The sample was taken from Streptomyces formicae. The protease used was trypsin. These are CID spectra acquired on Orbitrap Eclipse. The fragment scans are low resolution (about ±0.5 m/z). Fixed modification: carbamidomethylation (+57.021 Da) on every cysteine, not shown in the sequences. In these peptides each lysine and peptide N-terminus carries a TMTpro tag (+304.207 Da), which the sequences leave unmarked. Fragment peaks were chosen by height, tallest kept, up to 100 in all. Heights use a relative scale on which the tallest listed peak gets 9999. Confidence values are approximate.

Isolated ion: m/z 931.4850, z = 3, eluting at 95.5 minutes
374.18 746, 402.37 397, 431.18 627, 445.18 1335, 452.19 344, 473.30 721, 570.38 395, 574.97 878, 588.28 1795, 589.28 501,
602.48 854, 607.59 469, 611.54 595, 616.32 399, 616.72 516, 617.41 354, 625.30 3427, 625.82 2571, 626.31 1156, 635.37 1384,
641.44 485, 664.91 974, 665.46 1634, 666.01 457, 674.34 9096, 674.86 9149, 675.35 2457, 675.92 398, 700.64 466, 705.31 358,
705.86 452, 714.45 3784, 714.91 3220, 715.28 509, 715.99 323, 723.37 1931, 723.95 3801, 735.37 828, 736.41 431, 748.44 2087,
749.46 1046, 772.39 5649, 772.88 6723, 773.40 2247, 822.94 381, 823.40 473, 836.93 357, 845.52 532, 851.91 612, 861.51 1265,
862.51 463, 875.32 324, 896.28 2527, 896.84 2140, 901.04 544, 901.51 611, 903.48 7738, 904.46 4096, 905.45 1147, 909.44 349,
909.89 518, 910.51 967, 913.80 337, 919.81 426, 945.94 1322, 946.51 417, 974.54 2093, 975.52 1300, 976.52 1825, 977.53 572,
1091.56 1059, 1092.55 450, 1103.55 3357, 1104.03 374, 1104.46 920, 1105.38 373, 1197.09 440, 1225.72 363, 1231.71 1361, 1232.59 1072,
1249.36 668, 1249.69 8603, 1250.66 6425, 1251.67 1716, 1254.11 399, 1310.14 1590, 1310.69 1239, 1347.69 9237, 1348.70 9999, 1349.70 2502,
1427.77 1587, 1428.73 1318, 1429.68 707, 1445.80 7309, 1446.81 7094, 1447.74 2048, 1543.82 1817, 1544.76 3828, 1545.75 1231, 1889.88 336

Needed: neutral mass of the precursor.
Computed: 2791.433 Da. Method: (m/z − 1.00728) × 3.

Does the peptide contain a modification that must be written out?
No modification to report.

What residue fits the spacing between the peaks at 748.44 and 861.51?
The residue matching the gap of 113.07 is leucine or isoleucine (L/I), residue mass 113.08.

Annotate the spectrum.
402.37 is y4 | 452.19 is y9²⁺ | 473.30 is y5 | 570.38 is y6-H2O | 574.97 is b9²⁺ | 588.28 is y6 | 589.28 is y6+i | 625.82 is y12²⁺ | 635.37 is b4 | 665.46 is y13-H2O²⁺ | 674.34 is y13²⁺ | 714.45 is b12-H2O²⁺ | 723.37 is b12²⁺ | 735.37 is y7 | 736.41 is y7+i | 748.44 is b5 | 749.46 is b5+i | 772.88 is y15²⁺ | 823.40 is y16²⁺ | 845.52 is b14²⁺ | 851.91 is y17²⁺ | 861.51 is b6 | 862.51 is b6+i | 903.48 is y9 | 904.46 is y9+i | 945.94 is b16²⁺ | 974.54 is y10 | 975.52 is y10+i | 976.52 is b7 | 977.53 is b7+i | 1091.56 is b8 | 1092.55 is b8+i | 1103.55 is y11 | 1231.71 is b10-H2O | 1232.59 is b10-H2O+i | 1249.69 is b10 | 1310.14 is b24²⁺ | 1347.69 is y13 | 1427.77 is b12-H2O | 1428.73 is b12-H2O+i | 1445.80 is b12 | 1543.82 is y15 | 1889.88 is b16

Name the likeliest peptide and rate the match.
SGSVLLDDGTPVPFEAPAFDAGGLR
Estimated probability: 99%

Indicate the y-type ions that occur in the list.
y4, y5, y6, y7, y9, y10, y11, y12, y13, y15, y16 and y17.

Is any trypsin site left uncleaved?
No.

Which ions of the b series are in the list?
b4, b5, b6, b7, b8, b9, b10, b12, b14, b16 and b24.